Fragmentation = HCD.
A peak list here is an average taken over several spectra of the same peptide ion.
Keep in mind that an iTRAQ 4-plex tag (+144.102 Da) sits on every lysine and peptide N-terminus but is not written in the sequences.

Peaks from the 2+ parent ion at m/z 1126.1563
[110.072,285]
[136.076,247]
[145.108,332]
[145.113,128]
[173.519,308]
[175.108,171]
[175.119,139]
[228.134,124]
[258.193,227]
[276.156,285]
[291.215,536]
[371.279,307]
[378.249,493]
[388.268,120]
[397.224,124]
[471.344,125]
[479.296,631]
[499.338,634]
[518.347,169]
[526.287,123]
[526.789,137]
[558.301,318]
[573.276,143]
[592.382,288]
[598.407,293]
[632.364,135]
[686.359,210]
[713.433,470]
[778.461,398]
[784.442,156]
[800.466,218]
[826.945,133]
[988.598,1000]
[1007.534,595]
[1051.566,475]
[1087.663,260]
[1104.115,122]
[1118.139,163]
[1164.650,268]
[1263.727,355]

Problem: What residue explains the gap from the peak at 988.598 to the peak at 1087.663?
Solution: Peak-to-peak difference 99.065; matches valine (V), residue mass 99.068.

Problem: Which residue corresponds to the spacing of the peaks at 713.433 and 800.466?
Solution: Gap: 87.033 | Match: serine (S) | Residue mass: 87.032

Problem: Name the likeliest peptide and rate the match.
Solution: ILQVDSHNIVPIWITSK (99%)

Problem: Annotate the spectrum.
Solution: {"y1+": 291.215, "y2+": 378.249, "y3+": 479.296, "y4+": 592.382, "y5+": 778.461, "y7+": 988.598, "y8+": 1087.663, "b1+": 258.193, "b2+": 371.279, "b3+": 499.338, "b4+": 598.407, "b5+": 713.433, "b6+": 800.466, "b8+": 1051.566, "b8++": 526.287, "b9+": 1164.650, "b10+": 1263.727, "b10++": 632.364, "a3+": 471.344, "internal QV": 228.134, "internal PIW": 397.224, "H immonium": 110.072, "cleaved tag": 145.108, "b8++ 13C": 526.789}

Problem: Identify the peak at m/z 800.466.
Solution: You are looking at b6+ at m/z 800.466, which corresponds to the first 6 residues (ILQVDS), charge 1+.

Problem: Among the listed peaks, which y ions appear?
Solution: y1, y2, y3, y4, y5, y7 and y8.

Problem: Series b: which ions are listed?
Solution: b1, b2, b3, b4, b5, b6, b8, b9 and b10.